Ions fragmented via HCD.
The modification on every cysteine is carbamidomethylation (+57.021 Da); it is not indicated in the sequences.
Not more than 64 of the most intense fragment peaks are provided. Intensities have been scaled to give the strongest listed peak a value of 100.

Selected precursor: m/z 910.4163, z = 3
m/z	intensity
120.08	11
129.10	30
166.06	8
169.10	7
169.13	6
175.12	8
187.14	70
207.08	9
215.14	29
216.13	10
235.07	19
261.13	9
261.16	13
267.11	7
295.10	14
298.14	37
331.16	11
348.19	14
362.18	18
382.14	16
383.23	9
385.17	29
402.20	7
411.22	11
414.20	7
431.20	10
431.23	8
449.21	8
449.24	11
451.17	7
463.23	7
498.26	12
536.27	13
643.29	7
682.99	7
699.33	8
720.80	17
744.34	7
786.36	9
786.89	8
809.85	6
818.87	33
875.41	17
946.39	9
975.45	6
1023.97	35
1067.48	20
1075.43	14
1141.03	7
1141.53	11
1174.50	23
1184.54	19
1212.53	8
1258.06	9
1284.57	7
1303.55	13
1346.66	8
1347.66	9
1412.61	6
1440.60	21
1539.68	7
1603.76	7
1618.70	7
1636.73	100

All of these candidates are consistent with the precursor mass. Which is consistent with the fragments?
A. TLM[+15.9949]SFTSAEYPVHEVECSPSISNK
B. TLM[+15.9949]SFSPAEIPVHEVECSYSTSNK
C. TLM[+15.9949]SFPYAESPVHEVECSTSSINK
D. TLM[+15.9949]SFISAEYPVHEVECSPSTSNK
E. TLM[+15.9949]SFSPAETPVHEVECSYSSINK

TLM[+15.9949]SFSPAEIPVHEVECSYSTSNK, candidate B. Series b and y, matched ions: 9 for A, 24 for B, 8 for C, 11 for D and 11 for E.

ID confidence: firm, 99%
Labelled peaks:
y2	261.16
y3	348.19
y4	449.24
y5	536.27
y6	699.33
y7	786.36
y8	946.39
y9	1075.43
y10	1174.50
y11	1303.55
y12	1440.60
y12²⁺	720.80
y13	1539.68
y14	1636.73
y14²⁺	818.87
y15²⁺	875.41
y17²⁺	975.45
y18²⁺	1023.97
y19²⁺	1067.48
y21²⁺	1184.54
y22²⁺	1258.06
b2	215.14
b3	362.18
b4	449.21
y1-H2O	129.10
y3-NH3	331.16
y4-H2O	431.23
y7-NH3²⁺	385.17
b4-H2O	431.20
a2	187.14
internal-PA	169.10
internal-M[+15.9949]S-CO	207.08
internal-M[+15.9949]S	235.07
internal-LM[+15.9949]	261.13
internal-HE	267.11
internal-PAE	298.14
internal-M[+15.9949]SF	382.14
internal-PAEI	411.22
internal-PVHE	463.23
immonium F	120.08